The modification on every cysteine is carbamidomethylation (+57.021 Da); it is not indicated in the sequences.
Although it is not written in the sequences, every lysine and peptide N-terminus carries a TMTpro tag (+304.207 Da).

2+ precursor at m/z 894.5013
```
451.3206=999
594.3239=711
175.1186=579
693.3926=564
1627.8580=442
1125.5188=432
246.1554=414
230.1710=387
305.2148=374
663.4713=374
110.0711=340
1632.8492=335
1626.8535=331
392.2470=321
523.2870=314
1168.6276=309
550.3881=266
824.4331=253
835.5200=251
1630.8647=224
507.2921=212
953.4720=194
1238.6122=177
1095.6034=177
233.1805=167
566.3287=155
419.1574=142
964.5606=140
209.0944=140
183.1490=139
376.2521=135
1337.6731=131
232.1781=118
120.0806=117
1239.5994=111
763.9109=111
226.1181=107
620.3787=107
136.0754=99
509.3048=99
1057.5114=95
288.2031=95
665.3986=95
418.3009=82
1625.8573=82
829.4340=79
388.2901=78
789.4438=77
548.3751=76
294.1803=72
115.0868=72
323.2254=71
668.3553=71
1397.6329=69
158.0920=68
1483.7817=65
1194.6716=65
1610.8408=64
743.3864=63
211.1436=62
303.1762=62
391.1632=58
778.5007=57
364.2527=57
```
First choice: SMAVMEGDLVK
How sure: 99%
PTMs: only the fixed ones
Calculated mass: 1786.9818 Da
Bonds covered: 10 of 10
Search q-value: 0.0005
From protein: Rho GTPase-activating protein 17 (ARHGAP17, Q68EM7)
Position in protein: 484-494
Protein's organism: Homo sapiens
Neutral mass: 1786.988 Da
Termini: one end was not made by the enzyme
Fragment ions: 451.3206 [y1] | 594.3239 [b3] | 693.3926 [b4] | 1125.5188 [b8] | 305.2148 [whole tag] | 663.4713 [y3] | 392.2470 [b1] | 523.2870 [b2] | 550.3881 [y2] | 824.4331 [b5] | 835.5200 [y5] | 953.4720 [b6] | 1238.6122 [b9] | 1095.6034 [y7] | 566.3287 [a3] | 964.5606 [y6] | 1337.6731 [b10] | 665.3986 [a4] | 1194.6716 [y8] | 778.5007 [y4] | 364.2527 [a1]

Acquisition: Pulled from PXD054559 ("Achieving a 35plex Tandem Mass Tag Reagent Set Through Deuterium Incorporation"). Sample source (organism): Homo sapiens. Sample conditions: material: cells. The proteins were cleaved with trypsin. Fragmentation = HCD.